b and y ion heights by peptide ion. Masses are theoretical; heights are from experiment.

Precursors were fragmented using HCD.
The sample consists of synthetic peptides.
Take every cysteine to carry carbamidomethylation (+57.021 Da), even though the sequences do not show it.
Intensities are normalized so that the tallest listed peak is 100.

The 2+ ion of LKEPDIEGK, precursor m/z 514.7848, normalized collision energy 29
peak 658.341 I=100.0 <y6>
peak 787.383 I=72.0 <y7>
peak 371.229 I=37.0 <b3>
peak 458.243 I=37.0 <y8^2>
peak 242.186 I=35.0 <b2>
peak 204.134 I=19.0 <y2>
peak 446.261 I=15.0 <y4>
peak 333.177 I=11.0 <y3>
peak 915.478 I=9.0 <y8>
peak 561.288 I=6.0 <y5>
peak 147.113 I=4.0 <y1>
peak 583.309 I=3.0 <b5>
peak 825.435 I=3.0 <b7>
peak 696.393 I=1.0 <b6>

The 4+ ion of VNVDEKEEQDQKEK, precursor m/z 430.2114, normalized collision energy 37
peak 214.119 I=100.0 <b2>
peak 581.291 I=73.6 <y9^2>
peak 647.336 I=67.9 <y5>
peak 147.113 I=66.0 <y1>
peak 276.155 I=66.0 <y2>
peak 404.250 I=64.2 <y3>
peak 1033.480 I=64.2 <y8>
peak 703.326 I=58.5 <y11^2>
peak 532.309 I=56.6 <y4>
peak 904.437 I=52.8 <y7>
peak 645.812 I=34.0 <y10^2>
peak 775.394 I=30.2 <y6>
peak 517.243 I=15.1 <y8^2>
peak 266.658 I=13.2 <y4^2>
peak 388.201 I=11.3 <y6^2>
peak 1161.575 I=9.4 <y9>
peak 324.172 I=7.6 <y5^2>
peak 313.187 I=5.7 <b3>
peak 452.722 I=5.7 <y7^2>
peak 469.220 I=5.7 <y11^3>
peak 752.860 I=5.7 <y12^2>
peak 428.214 I=3.8 <b4>
peak 557.257 I=1.9 <b5>

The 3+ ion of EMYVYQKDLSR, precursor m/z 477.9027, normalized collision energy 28
peak 455.243 I=100.0 <y7^2>
peak 586.309 I=60.0 <y9^2>
peak 504.777 I=52.0 <y8^2>
peak 618.357 I=26.0 <y5>
peak 490.262 I=15.0 <y4>
peak 909.479 I=13.0 <y7>
peak 746.416 I=11.0 <y6>
peak 375.235 I=8.0 <y3>
peak 373.711 I=6.0 <y6^2>
peak 651.829 I=6.0 <y10^2>
peak 309.682 I=5.0 <y5^2>
peak 262.151 I=4.0 <y2>
peak 175.119 I=3.0 <y1>
peak 261.090 I=3.0 <b2>

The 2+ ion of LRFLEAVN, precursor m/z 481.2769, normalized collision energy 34
peak 730.425 I=100.0 <b6>
peak 133.061 I=90.0 <y1>
peak 659.388 I=57.0 <b5>
peak 829.493 I=40.0 <b7>
peak 232.129 I=7.0 <y2>
peak 530.345 I=7.0 <b4>
peak 270.192 I=4.0 <b2>
peak 417.261 I=3.0 <b3>
peak 330.197 I=2.0 <b5^2>
peak 365.716 I=1.0 <b6^2>

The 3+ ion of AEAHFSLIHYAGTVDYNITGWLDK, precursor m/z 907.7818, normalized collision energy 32
peak 503.759 I=100.0 <b9^2>
peak 869.452 I=94.8 <b8>
peak 719.372 I=43.1 <y6>
peak 756.367 I=37.9 <b7>
peak 618.325 I=36.2 <y5>
peak 262.140 I=31.0 <y2>
peak 806.891 I=31.0 <b15^2>
peak 1224.589 I=31.0 <y10>
peak 375.224 I=27.6 <y3>
peak 585.291 I=25.9 <b10^2>
peak 1481.727 I=24.1 <y13>
peak 556.251 I=22.4 <b5>
peak 1006.510 I=22.4 <b9>
peak 1109.563 I=22.4 <y9>
peak 1552.764 I=22.4 <y14>
peak 946.499 I=20.7 <y8>
peak 201.087 I=19.0 <b2>
peak 620.809 I=19.0 <b11^2>
peak 649.320 I=19.0 <b12^2>
peak 147.113 I=17.2 <y1>
peak 832.456 I=17.2 <y7>
peak 643.283 I=15.5 <b6>
peak 945.444 I=15.5 <b17^2>
peak 1225.611 I=15.5 <y21^2>
peak 561.303 I=13.8 <y4>
peak 1715.828 I=12.1 <y15>
peak 1323.658 I=10.3 <y11>
peak 1424.706 I=10.3 <y12>
peak 699.844 I=8.6 <b13^2>
peak 926.947 I=8.6 <y16^2>
peak 1169.574 I=6.9 <b10>
peak 555.285 I=5.2 <y9^2>
peak 749.378 I=5.2 <b14^2>
peak 888.423 I=5.2 <b16^2>
peak 272.124 I=3.4 <b3>
peak 1083.547 I=3.4 <y19^2>
peak 1240.611 I=3.4 <b11>
peak 1612.775 I=3.4 <b15>

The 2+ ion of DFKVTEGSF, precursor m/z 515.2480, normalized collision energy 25
peak 166.086 I=100.0 <y1>
peak 864.410 I=38.0 <b8>
peak 767.393 I=37.0 <y7>
peak 253.118 I=27.0 <y2>
peak 777.378 I=21.0 <b7>
peak 490.266 I=14.0 <b4>
peak 720.356 I=14.0 <b6>
peak 591.314 I=13.0 <b5>
peak 263.103 I=10.0 <b2>
peak 310.140 I=8.0 <y3>
peak 439.182 I=6.0 <y4>
peak 540.230 I=6.0 <y5>
peak 639.298 I=6.0 <y6>
peak 391.198 I=5.0 <b3>
peak 432.709 I=4.0 <b8^2>
peak 389.193 I=3.0 <b7^2>
peak 360.682 I=2.0 <b6^2>

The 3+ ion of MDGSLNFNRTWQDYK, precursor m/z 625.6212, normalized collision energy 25
peak 872.408 I=100.0 <y14^2>
peak 814.894 I=88.0 <y13^2>
peak 247.075 I=20.0 <b2>
peak 310.176 I=16.0 <y2>
peak 686.326 I=14.0 <y10^2>
peak 742.868 I=14.0 <y11^2>
peak 786.384 I=7.0 <y12^2>
peak 629.304 I=5.0 <y9^2>
peak 304.096 I=3.0 <b3>
peak 783.344 I=3.0 <b13^2>
peak 147.113 I=2.0 <y1>
peak 391.128 I=2.0 <b4>
peak 555.770 I=2.0 <y8^2>
peak 425.203 I=1.0 <y3>
peak 553.262 I=1.0 <y4>

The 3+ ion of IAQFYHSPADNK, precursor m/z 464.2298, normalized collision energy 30
peak 639.299 I=100.0 <y11^2>
peak 261.156 I=97.0 <y2>
peak 631.305 I=93.0 <y6>
peak 185.128 I=66.0 <b2>
peak 544.273 I=62.0 <y5>
peak 768.363 I=36.0 <y7>
peak 539.751 I=29.0 <y9^2>
peak 384.685 I=22.0 <y7^2>
peak 931.427 I=22.0 <y8>
peak 147.113 I=20.0 <y1>
peak 603.781 I=19.0 <y10^2>
peak 1078.495 I=19.0 <y9>
peak 376.183 I=18.0 <y3>
peak 466.217 I=18.0 <y8^2>
peak 447.220 I=9.0 <y4>
peak 316.156 I=8.0 <y6^2>
peak 313.187 I=5.0 <b3>

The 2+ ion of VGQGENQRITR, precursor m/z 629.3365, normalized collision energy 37
peak 175.119 I=100.0 <y1>
peak 579.802 I=55.6 <y10^2>
peak 394.230 I=44.4 <y6^2>
peak 389.251 I=33.3 <y3>
peak 276.167 I=22.2 <y2>
peak 551.292 I=22.2 <y9^2>
peak 869.422 I=22.2 <b8>
peak 1083.554 I=22.2 <b10>
peak 1101.576 I=22.2 <y9>
peak 157.097 I=11.1 <b2>
peak 285.156 I=11.1 <b3>
peak 487.262 I=11.1 <y8^2>

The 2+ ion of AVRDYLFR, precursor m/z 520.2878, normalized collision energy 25
peak 442.241 I=100.0 <b4>
peak 598.335 I=99.0 <y4>
peak 175.119 I=95.0 <y1>
peak 865.457 I=79.0 <b7>
peak 718.388 I=46.0 <b6>
peak 713.362 I=34.0 <y5>
peak 327.214 I=18.0 <b3>
peak 171.113 I=15.0 <b2>
peak 322.187 I=11.0 <y2>
peak 605.304 I=9.0 <b5>

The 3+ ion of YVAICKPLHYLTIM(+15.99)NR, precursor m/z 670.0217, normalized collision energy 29
peak 873.463 I=100.0 <y14^2>
peak 263.139 I=41.3 <b2>
peak 781.403 I=39.7 <y12^2>
peak 334.176 I=27.0 <b3>
peak 837.945 I=22.2 <y13^2>
peak 926.476 I=20.6 <y7>
peak 1273.672 I=20.6 <y10>
peak 637.340 I=17.5 <y10^2>
peak 650.329 I=17.5 <y5>
peak 763.413 I=17.5 <y6>
peak 701.387 I=12.7 <y11^2>
peak 175.119 I=7.9 <y1>
peak 532.271 I=7.9 <y8^2>
peak 922.997 I=6.3 <y15^2>
peak 1063.535 I=6.3 <y8>
peak 549.281 I=4.8 <y4>
peak 623.326 I=4.8 <b10^2>
peak 436.197 I=3.2 <y3>
peak 447.260 I=3.2 <b4>
peak 607.291 I=3.2 <b5>
peak 541.794 I=1.6 <b9^2>

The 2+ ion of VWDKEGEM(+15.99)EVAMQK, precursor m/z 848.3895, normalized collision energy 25
peak 648.302 I=100.0 <y11^2>
peak 705.816 I=100.0 <y12^2>
peak 1038.459 I=100.0 <y9>
peak 1167.502 I=100.0 <y10>
peak 275.171 I=66.7 <y2>
peak 401.182 I=66.7 <b3>
peak 477.249 I=66.7 <y4>
peak 658.320 I=66.7 <b5>
peak 798.855 I=66.7 <y13^2>
peak 1421.608 I=66.7 <b12>
peak 286.155 I=33.3 <b2>
peak 406.212 I=33.3 <y3>
peak 576.317 I=33.3 <y5>
peak 1219.530 I=33.3 <b10>
peak 1290.567 I=33.3 <b11>

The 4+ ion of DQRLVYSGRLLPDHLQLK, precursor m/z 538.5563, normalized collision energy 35
peak 757.410 I=100.0 <b13^2>
peak 147.113 I=71.0 <y1>
peak 319.703 I=53.0 <y5^2>
peak 699.896 I=51.0 <b12^2>
peak 550.962 I=47.0 <b14^3>
peak 631.343 I=44.0 <b16^3>
peak 501.340 I=39.0 <y4>
peak 260.197 I=35.0 <y2>
peak 651.370 I=32.0 <b11^2>
peak 513.278 I=26.0 <b4>
peak 770.436 I=22.0 <y13^2>
peak 825.939 I=21.0 <b14^2>
peak 612.346 I=20.0 <b5>
peak 688.904 I=17.0 <y12^2>
peak 400.194 I=16.0 <b3>
peak 388.255 I=14.0 <y3>
peak 638.398 I=14.0 <y5>
peak 588.657 I=13.0 <b15^3>
peak 669.037 I=13.0 <b17^3>
peak 594.828 I=12.0 <b10^2>
peak 425.743 I=10.0 <y7^2>
peak 513.960 I=8.0 <y13^3>
peak 850.478 I=8.0 <y7>
peak 636.711 I=7.0 <y16^3>
peak 753.425 I=7.0 <y6>
peak 882.481 I=7.0 <b15^2>
peak 244.093 I=5.0 <b2>
peak 645.388 I=5.0 <y11^2>
peak 257.143 I=4.0 <b4^2>
peak 775.410 I=4.0 <b6>
peak 200.601 I=3.0 <b3^2>
peak 306.677 I=3.0 <b5^2>
peak 946.510 I=3.0 <b16^2>
peak 459.605 I=2.0 <y12^3>
peak 482.285 I=2.0 <y8^2>
peak 546.982 I=2.0 <y14^3>